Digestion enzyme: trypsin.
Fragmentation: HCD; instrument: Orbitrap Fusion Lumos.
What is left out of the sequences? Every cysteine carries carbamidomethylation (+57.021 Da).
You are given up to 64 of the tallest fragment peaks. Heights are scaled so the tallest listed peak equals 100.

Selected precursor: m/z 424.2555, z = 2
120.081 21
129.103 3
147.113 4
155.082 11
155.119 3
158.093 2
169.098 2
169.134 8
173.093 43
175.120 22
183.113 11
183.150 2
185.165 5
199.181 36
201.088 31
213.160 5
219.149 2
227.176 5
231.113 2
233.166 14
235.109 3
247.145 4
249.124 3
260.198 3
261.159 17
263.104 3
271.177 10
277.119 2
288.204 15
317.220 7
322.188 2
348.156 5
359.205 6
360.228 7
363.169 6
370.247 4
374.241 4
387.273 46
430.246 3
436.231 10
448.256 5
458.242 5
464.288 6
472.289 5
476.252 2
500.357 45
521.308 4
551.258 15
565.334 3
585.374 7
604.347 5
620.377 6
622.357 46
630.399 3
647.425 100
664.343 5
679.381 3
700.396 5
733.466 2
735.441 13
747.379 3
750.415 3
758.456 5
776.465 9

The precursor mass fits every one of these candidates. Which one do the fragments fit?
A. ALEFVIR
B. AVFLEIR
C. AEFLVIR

C

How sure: high, 99%
What each peak is:
120.081	immonium F
158.093	y1-NH3
173.093	a2
175.120	y1
185.165	int. LV-CO
201.088	b2
213.160	int. LV
233.166	int. FL-CO
249.124	int. EF-CO
261.159	int. FL
271.177	y2-NH3
277.119	int. EF
288.204	y2
348.156	b3
360.228	int. FLV
370.247	y3-NH3
387.273	y3
500.357	y4
630.399	y5-NH3
647.425	y5
758.456	y6-H2O
776.465	y6